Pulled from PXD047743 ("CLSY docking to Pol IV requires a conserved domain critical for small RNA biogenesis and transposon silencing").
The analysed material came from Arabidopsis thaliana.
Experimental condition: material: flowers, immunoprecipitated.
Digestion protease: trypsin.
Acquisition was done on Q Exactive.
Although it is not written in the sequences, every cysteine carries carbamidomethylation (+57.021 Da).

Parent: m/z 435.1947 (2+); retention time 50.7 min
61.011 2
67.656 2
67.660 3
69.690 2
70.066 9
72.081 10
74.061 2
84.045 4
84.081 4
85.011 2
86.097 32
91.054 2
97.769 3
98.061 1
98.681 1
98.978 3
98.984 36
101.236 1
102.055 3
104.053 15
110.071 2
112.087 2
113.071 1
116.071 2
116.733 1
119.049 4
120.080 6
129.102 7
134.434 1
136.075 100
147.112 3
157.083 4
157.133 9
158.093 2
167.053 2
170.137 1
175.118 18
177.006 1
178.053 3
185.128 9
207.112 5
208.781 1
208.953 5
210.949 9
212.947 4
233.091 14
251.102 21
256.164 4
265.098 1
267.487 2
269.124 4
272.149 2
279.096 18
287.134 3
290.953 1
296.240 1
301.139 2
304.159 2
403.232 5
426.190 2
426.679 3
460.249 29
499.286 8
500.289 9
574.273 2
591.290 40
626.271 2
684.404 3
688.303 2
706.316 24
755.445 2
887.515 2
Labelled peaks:
y1 +R	175.118
y2 +E	304.159
y3 +V	403.232
y4 +G	460.249
y5 +M	591.290
y6 +D	706.316
b2 +YD	279.096
y1-NH3	158.093
y2-NH3	287.134
y6-H2O	688.303
a2	251.102
parent-H2O(2+)	426.190
parent-NH3(2+)	426.679
immonium V	72.081
immonium E-H2O	84.045
immonium E	102.055
immonium M	104.053
immonium R-NH3	112.087
immonium Y	136.075
Top candidate: YDMGVER
Reliability: 99%
Formula: C36H56N10O13S
Mass error: -0.1 ppm
Explained intensity: 55%
Cleavages seen: 6 of 6
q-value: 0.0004
From protein: NADH dehydrogenase [ubiquinone] 1 alpha subcomplex subunit 2 (At5g47890, Q9FIJ2)
Protein positions: 64-70
Organism: Arabidopsis thaliana